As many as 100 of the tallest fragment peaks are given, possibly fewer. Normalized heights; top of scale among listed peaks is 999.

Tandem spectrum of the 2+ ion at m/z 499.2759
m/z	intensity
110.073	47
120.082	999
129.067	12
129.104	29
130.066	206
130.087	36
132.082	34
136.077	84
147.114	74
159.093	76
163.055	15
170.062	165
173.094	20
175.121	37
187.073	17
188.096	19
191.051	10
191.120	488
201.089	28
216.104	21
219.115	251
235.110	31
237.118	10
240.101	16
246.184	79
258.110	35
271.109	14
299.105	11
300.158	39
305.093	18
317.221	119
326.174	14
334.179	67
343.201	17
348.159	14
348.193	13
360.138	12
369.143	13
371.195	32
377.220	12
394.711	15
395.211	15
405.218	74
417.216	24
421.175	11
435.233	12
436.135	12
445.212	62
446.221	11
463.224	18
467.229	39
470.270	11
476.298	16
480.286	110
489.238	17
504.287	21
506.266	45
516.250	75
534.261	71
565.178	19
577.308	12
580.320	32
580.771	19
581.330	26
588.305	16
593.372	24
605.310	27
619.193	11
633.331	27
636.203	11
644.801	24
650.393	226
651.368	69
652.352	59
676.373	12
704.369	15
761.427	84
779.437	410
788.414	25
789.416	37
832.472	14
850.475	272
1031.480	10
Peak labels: imm. F at 120.082, y1-H2O at 129.104, y1-NH3 at 130.087, imm. Y at 136.077, y1 at 147.114, internal-AE-CO at 173.094, internal-EG at 187.073, a2 at 191.120, internal-AE at 201.089, b2 at 219.115, internal-YA at 235.110, internal-AEG-H2O at 240.101, y2 at 246.184, internal-AEG at 258.110, internal-EGL at 300.158, y3 at 317.221, internal-GLY at 334.179, b3 at 348.159, internal-LYA at 348.193, internal-AEGL at 371.195, internal-GLYA at 405.218, internal-EGLY at 463.224, y4 at 480.286, y5 at 593.372, y6 at 650.393, y7-H2O at 761.427, y7 at 779.437, y8 at 850.475
ID: FAEGLYAVK (near certain, 99%)
Mods: none | Calculated mass: 996.5280 Da | Mass error: +9.2 ppm | Matched intensity: 69% | From protein: Malonyl-CoA-acyl carrier protein transacylase, mitochondrial (MCAT, Q8IVS2) | Protein's organism: Homo sapiens

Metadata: The analysed material came from Homo sapiens. Fragmentation: HCD.